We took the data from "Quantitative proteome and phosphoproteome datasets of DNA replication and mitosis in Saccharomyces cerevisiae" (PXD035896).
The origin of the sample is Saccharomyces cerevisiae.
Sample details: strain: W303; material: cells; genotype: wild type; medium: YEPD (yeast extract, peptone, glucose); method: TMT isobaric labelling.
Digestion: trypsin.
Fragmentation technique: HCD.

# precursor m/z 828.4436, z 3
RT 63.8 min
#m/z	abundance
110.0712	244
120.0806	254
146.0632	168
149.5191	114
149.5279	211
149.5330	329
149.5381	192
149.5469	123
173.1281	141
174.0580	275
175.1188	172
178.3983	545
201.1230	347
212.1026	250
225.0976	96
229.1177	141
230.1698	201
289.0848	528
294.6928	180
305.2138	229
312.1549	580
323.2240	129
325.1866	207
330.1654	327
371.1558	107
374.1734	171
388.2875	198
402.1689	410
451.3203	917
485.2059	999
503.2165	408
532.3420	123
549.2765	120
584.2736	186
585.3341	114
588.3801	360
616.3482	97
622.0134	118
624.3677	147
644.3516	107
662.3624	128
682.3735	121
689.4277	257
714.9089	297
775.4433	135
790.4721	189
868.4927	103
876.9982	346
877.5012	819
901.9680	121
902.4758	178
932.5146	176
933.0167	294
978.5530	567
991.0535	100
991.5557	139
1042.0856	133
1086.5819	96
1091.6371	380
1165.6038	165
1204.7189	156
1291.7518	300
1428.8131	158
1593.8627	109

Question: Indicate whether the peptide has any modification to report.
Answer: Yes, the peptide has acetylation on the N-terminus and a TMTpro tag on K19.

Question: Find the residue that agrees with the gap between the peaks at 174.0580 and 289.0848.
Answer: Here the gap is 115.0268, a match for aspartate (D) with its residue mass of 115.0269.

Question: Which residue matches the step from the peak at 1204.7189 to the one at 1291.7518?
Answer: The gap comes to 87.0329. The residue that fits is serine (S), residue mass 87.0320.

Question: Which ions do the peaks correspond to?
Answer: y1 451.3203, y2 588.3801, y2++ 294.6928, y3 689.4277, y4 790.4721, y5 877.5012, y6 978.5530, y7 1091.6371, y8 1204.7189, y9 1291.7518, y10 1428.8131, y10++ 714.9089, y13++ 876.9982, y15++ 991.0535, b1 174.0580, b2 289.0848, b3 402.1689, b4 503.2165, y13-NH3++ 868.4927, y14-H2O++ 932.5146, b4-H2O 485.2059, b5-H2O 584.2736, a1 146.0632, a3 374.1734, TV-CO internal 173.1281, TV internal 201.1230, PN internal 212.1026, HS internal 225.0976, DL internal 229.1177, DLT-H2O internal 312.1549, PNL internal 325.1866, DLT internal 330.1654, PNLHS internal 549.2765, PNLHSL internal 662.3624, Imm-H 110.0712, cleaved tag 305.2138, y14-H2O++ 13C 933.0167, y15++ 13C 991.5557

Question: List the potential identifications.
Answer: (ac)-MDLTVEPNLHSLITSTTHK(tmtpro) [confident]

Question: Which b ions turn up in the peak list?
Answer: b1, b2, b3 and b4.

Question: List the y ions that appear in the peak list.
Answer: y1, y2, y3, y4, y5, y6, y7, y8, y9, y10, y13 and y15.